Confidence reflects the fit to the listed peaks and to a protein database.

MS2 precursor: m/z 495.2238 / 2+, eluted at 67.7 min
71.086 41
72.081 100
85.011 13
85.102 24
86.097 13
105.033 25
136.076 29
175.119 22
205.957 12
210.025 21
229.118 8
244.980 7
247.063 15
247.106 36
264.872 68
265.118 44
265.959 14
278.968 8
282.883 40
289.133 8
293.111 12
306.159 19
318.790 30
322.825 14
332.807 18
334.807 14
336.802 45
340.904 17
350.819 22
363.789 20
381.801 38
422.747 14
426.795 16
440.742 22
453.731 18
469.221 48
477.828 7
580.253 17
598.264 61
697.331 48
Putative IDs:
1) EYVEYMR [very strong]
Theoretical neutral mass: 988.4324 Da
Bond coverage: 5 of 6
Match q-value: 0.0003
What each peak is:
175.12 y1
306.16 y2
469.22 y3
598.26 y4
697.33 y5
293.11 b2
289.13 y2-17
580.25 y4-18
265.12 a2
72.08 Imm-V
136.08 Imm-Y

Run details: The study's record names Leishmania tarentolae and Trypanosoma cruzi strain CL Brener. The study determines the cryo-EM structure of the 43S pre-initiation complex from Trypanosoma cruzi and compares features with mammals. Mass spectrometry identified the protein composition of purified initiation complexes, including a kinetoplastid-specific DDX60-like helicase. The protease used was trypsin. These spectra were measured on Q Exactive.